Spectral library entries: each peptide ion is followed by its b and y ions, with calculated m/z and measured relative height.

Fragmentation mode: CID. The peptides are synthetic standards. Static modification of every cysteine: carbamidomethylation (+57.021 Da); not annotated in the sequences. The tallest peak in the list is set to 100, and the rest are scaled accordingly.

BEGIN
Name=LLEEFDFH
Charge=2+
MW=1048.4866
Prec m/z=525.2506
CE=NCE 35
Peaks
mz[227.175]=33 [b2]
mz[303.145]=11 [y2]
mz[356.218]=7 [b3]
mz[412.167]=6 [y6²⁺]
mz[418.172]=8 [y3]
mz[468.709]=7 [y7²⁺]
mz[485.261]=9 [b4]
mz[565.241]=18 [y4]
mz[632.329]=3 [b5]
mz[694.283]=24 [y5]
mz[747.356]=8 [b6]
mz[823.326]=100 [y6]
mz[936.410]=4 [y7]
END

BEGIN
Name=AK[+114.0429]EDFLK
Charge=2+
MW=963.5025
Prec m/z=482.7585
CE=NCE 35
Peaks
mz[147.113]=9 [y1]
mz[260.197]=7 [y2]
mz[261.650]=2 [y4²⁺]
mz[279.630]=1 [b4²⁺]
mz[314.182]=20 [b2]
mz[407.265]=33 [y3]
mz[443.225]=19 [b3]
mz[447.240]=35 [y6²⁺]
mz[522.292]=19 [y4]
mz[558.252]=17 [b4]
mz[651.335]=100 [y5]
mz[705.320]=10 [b5]
mz[818.404]=33 [b6]
END

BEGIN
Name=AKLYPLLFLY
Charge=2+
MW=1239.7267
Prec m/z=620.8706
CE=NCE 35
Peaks
mz[182.081]=8 [y1]
mz[200.139]=3 [b2]
mz[295.165]=23 [y2]
mz[313.223]=4 [b3]
mz[442.234]=27 [y3]
mz[473.792]=20 [b8²⁺]
mz[476.287]=82 [b4]
mz[530.334]=59 [b9²⁺]
mz[555.318]=47 [y4]
mz[573.340]=5 [b5]
mz[585.352]=9 [y9²⁺]
mz[668.402]=4 [y5]
mz[686.424]=11 [b6]
mz[765.455]=100 [y6]
mz[799.508]=67 [b7]
mz[928.518]=9 [y7]
mz[946.576]=67 [b8]
mz[1041.602]=8 [y8]
mz[1059.660]=57 [b9]
END

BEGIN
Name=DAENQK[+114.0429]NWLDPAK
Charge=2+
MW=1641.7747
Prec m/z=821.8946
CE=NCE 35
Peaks
mz[315.203]=100 [y3]
mz[316.114]=9 [b3]
mz[430.230]=56 [y4]
mz[543.314]=23 [y5]
mz[558.215]=13 [b5]
mz[607.283]=5 [b9²⁺]
mz[664.341]=43 [y10²⁺]
mz[713.323]=3 [b11²⁺]
mz[729.393]=53 [y6]
mz[748.842]=6 [b12²⁺]
mz[764.381]=22 [y12²⁺]
mz[800.353]=25 [b6]
mz[843.436]=55 [y7]
mz[914.396]=10 [b7]
mz[1085.574]=33 [y8]
mz[1100.476]=12 [b8]
mz[1213.632]=47 [y9]
mz[1327.675]=7 [y10]
mz[1328.587]=90 [b10]
mz[1496.676]=7 [b12]
END

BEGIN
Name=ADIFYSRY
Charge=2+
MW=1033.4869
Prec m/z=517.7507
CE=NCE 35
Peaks
mz[182.081]=29 [y1]
mz[187.071]=6 [b2]
mz[300.155]=31 [b3]
mz[338.182]=11 [y2]
mz[368.177]=3 [y5²⁺]
mz[425.214]=86 [y3]
mz[427.214]=54 [b7²⁺]
mz[447.224]=41 [b4]
mz[482.232]=7 [y7²⁺]
mz[588.278]=100 [y4]
mz[610.287]=25 [b5]
mz[697.319]=8 [b6]
mz[735.346]=89 [y5]
mz[848.430]=16 [y6]
mz[853.420]=57 [b7]
END

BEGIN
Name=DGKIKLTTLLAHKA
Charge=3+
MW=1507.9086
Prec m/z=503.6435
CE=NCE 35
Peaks
mz[173.056]=3 [b2]
mz[213.627]=3 [y4²⁺]
mz[218.150]=34 [y2]
mz[270.169]=11 [y5²⁺]
mz[301.151]=34 [b3]
mz[326.711]=9 [y6²⁺]
mz[328.211]=11 [b6²⁺]
mz[355.209]=37 [y3]
mz[377.235]=14 [y7²⁺]
mz[378.734]=14 [b7²⁺]
mz[414.235]=51 [b4]
mz[426.246]=86 [y4]
mz[427.758]=34 [y8²⁺]
mz[429.258]=17 [b8²⁺]
mz[484.300]=20 [y9²⁺]
mz[485.800]=77 [b9²⁺]
mz[539.330]=100 [y5]
mz[542.330]=29 [b5]
mz[548.348]=23 [y10²⁺]
mz[577.861]=6 [b11²⁺]
mz[604.890]=74 [y11²⁺]
mz[646.390]=69 [b12²⁺]
mz[652.414]=34 [y6]
mz[655.414]=17 [b6]
mz[668.937]=6 [y12²⁺]
mz[697.448]=6 [y13²⁺]
mz[710.438]=23 [b13²⁺]
mz[753.462]=23 [y7]
mz[756.461]=14 [b7]
mz[854.509]=6 [y8]
mz[857.509]=11 [b8]
mz[970.593]=9 [b9]
mz[1154.714]=3 [b11]
END

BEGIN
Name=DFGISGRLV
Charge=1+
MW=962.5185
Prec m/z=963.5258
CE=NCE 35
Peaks
mz[320.124]=2 [b3]
mz[701.430]=3 [y7]
mz[733.363]=14 [b7]
mz[846.447]=6 [b8]
mz[848.499]=100 [y8]
END

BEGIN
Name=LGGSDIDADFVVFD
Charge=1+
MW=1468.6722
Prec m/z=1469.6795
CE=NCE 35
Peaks
mz[430.193]=1 [b5]
mz[658.304]=10 [b7]
mz[729.341]=9 [b8]
mz[812.383]=3 [y7]
mz[844.368]=14 [b9]
mz[927.409]=2 [y8]
mz[991.437]=27 [b10]
mz[1040.494]=6 [y9]
mz[1090.505]=81 [b11]
mz[1189.573]=100 [b12]
mz[1336.642]=64 [b13]
END

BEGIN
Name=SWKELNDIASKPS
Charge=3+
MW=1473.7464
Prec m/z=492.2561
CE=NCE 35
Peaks
mz[203.103]=29 [y2]
mz[245.137]=3 [y5²⁺]
mz[274.119]=34 [b2]
mz[301.679]=20 [y6²⁺]
mz[331.198]=31 [y3]
mz[359.193]=10 [y7²⁺]
mz[379.695]=5 [b6²⁺]
mz[402.214]=25 [b3]
mz[416.214]=8 [y8²⁺]
mz[418.230]=73 [y4]
mz[437.209]=68 [b7²⁺]
mz[472.756]=24 [y9²⁺]
mz[529.269]=20 [b9²⁺]
mz[531.256]=3 [b4]
mz[537.277]=8 [y10²⁺]
mz[572.785]=19 [b10²⁺]
mz[601.325]=100 [y11²⁺]
mz[602.351]=44 [y6]
mz[636.833]=17 [b11²⁺]
mz[644.340]=27 [b5]
mz[685.359]=25 [b12²⁺]
mz[694.364]=7 [y12²⁺]
mz[717.378]=12 [y7]
mz[758.383]=15 [b6]
mz[873.410]=86 [b7]
mz[944.505]=3 [y9]
mz[986.494]=2 [b8]
END

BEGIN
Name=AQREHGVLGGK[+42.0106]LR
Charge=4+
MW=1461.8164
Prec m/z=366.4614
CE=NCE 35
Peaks
mz[144.605]=6 [y2²⁺]
mz[175.119]=15 [y1]
mz[229.658]=13 [y3²⁺]
mz[258.169]=18 [y4²⁺]
mz[286.679]=10 [y5²⁺]
mz[288.203]=100 [y2]
mz[297.831]=2 [b8³⁺]
mz[311.656]=2 [b5²⁺]
mz[316.839]=3 [b9³⁺]
mz[326.866]=2 [y9³⁺]
mz[335.846]=3 [b10³⁺]
mz[340.167]=2 [b6²⁺]
mz[343.221]=1 [y6²⁺]
mz[356.204]=4 [b3]
mz[389.701]=10 [b7²⁺]
mz[392.756]=36 [y7²⁺]
mz[421.914]=1 [y11³⁺]
mz[430.242]=2 [b12³⁺]
mz[446.243]=16 [b8²⁺]
mz[458.309]=8 [y3]
mz[464.600]=1 [y12³⁺]
mz[474.754]=39 [b9²⁺]
mz[503.265]=11 [b10²⁺]
mz[515.330]=6 [y4]
mz[572.352]=4 [y5]
mz[588.318]=23 [b11²⁺]
END

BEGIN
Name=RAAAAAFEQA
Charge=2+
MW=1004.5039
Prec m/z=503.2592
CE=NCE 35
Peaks
mz[218.114]=10 [y2]
mz[299.183]=2 [b3]
mz[330.185]=23 [b7²⁺]
mz[347.156]=10 [y3]
mz[370.220]=6 [b4]
mz[394.706]=69 [b8²⁺]
mz[441.257]=19 [b5]
mz[458.735]=100 [b9²⁺]
mz[494.225]=37 [y4]
mz[512.294]=40 [b6]
mz[565.262]=9 [y5]
mz[636.299]=4 [y6]
mz[659.362]=59 [b7]
mz[707.336]=2 [y7]
mz[788.405]=39 [b8]
mz[849.410]=1 [y9]
END